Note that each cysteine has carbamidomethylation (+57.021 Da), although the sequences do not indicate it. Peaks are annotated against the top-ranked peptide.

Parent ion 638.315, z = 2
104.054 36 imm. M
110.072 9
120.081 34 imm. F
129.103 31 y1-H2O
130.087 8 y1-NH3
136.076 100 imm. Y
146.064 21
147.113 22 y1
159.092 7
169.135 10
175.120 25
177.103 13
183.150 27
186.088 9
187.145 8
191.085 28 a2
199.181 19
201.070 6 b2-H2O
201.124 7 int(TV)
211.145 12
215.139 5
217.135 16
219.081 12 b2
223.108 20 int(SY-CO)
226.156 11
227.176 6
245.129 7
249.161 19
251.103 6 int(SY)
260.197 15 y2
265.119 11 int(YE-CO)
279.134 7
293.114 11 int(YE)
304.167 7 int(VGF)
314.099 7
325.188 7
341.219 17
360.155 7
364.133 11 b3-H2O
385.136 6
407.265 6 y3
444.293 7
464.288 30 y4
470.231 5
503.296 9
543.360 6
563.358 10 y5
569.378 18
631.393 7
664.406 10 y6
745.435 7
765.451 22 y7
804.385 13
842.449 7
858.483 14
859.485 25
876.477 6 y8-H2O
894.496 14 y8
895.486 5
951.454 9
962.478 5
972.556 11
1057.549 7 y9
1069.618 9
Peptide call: MSYETTVGFLK
ID confidence: confident, 99%
Could also be: none
Mods: none
Elemental formula: C58H90N12O18S
Theoretical neutral mass: 1274.6217 Da
Share of listed intensity explained: 52%
Bonds covered: 9 of 10
Protein match: DNA-directed RNA polymerase subunit (NCU01638, F5HFM2)
Protein positions: 1645-1655
Protein's organism: Neurospora crassa
Neutral mass: 1274.615 Da
Order taken from the database: M1-S2

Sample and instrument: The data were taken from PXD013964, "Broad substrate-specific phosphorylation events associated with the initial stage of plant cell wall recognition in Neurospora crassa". Sample: Neurospora crassa. Sample details: strain: FGSC 2489; genotype: wild type; medium: Vogel's salts, pre-grown on 2% sucrose; treatment: D-xylose; dose: 2 mM; time: 2 minute. The sample was digested using trypsin. Mass spectrometer used: Q Exactive.